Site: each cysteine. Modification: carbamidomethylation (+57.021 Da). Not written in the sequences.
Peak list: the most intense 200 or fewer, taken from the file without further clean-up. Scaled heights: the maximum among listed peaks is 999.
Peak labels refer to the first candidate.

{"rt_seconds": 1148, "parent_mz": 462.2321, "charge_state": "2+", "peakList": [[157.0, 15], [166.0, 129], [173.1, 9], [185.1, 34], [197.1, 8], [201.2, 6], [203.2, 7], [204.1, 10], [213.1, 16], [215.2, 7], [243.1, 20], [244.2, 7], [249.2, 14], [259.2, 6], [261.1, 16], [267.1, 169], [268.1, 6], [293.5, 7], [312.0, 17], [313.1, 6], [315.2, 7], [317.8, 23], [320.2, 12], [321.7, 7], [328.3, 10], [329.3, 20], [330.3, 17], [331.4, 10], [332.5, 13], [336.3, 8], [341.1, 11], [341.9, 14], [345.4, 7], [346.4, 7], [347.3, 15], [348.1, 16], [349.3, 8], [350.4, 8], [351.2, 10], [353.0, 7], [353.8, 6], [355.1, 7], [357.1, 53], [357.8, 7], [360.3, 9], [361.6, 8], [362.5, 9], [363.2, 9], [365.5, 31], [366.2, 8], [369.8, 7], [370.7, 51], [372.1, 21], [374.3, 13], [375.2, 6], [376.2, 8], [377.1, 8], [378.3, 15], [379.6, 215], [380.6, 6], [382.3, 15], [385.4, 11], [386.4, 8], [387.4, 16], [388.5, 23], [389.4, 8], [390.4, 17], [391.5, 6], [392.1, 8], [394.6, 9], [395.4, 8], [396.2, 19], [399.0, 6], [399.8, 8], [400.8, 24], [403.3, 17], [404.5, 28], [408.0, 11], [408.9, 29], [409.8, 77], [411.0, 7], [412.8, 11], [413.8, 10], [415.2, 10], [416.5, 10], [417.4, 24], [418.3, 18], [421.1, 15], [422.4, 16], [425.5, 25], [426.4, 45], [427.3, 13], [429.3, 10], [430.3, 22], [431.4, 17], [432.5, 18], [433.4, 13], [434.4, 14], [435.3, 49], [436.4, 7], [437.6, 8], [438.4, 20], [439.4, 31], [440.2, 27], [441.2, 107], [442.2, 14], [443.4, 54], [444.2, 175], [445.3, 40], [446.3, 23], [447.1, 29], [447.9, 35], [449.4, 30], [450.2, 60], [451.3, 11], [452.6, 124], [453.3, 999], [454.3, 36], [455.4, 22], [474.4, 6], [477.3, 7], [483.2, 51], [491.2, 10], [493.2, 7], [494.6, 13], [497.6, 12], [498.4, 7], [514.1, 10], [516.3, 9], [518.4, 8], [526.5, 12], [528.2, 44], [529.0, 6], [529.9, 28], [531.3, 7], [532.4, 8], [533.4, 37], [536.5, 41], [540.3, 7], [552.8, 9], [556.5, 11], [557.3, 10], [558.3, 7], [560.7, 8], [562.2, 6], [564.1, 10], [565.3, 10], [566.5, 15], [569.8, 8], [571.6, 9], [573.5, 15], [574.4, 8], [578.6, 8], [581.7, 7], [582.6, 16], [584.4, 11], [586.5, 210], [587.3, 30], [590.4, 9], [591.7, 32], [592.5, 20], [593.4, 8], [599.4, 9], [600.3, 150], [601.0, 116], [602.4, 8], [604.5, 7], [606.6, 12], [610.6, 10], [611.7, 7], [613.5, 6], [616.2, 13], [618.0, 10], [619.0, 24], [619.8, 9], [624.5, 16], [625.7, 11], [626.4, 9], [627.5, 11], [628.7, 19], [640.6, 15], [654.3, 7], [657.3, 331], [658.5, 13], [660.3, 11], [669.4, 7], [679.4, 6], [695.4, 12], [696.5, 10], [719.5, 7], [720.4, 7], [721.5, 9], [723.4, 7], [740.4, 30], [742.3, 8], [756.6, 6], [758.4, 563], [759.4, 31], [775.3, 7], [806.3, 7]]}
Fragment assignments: y1 166.0, y2 267.1, y4 483.2, b5 441.2, b6 528.2, b7 657.3, b8 758.4, b8(2+) 379.6, b8-18 740.4, a3 243.1, p-18(2+) 453.3, b5 iso1 442.2, b7 iso1 658.5, b8 iso1 759.4
Peptide call: RGGGISETF
Match confidence: high, 95%
Competing matches: none
Molecular formula: C39H62N12O14; Calculated monoisotopic mass: 922.4508 Da; Precursor error: -1.3 ppm; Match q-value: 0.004; Cleavage: one end was not made by the enzyme; Order taken from the database: R1-I5

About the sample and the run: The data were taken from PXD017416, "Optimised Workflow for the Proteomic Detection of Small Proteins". The sample originates from Bacillus subtilis subsp. subtilis str. 168. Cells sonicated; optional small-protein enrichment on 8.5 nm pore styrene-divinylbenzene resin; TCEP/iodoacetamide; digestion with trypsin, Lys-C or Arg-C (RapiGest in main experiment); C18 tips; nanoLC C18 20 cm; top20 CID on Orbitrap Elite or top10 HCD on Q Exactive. Sample details: strain: 168 trp+; material: cells (intracellular proteins); extract: Lys-C digest; method: LTQ Orbitrap Elite, CID. For digestion, trypsin was used. MS/MS fragmentation: CID. Low-resolution MS/MS; allow 0.5 m/z on fragment masses.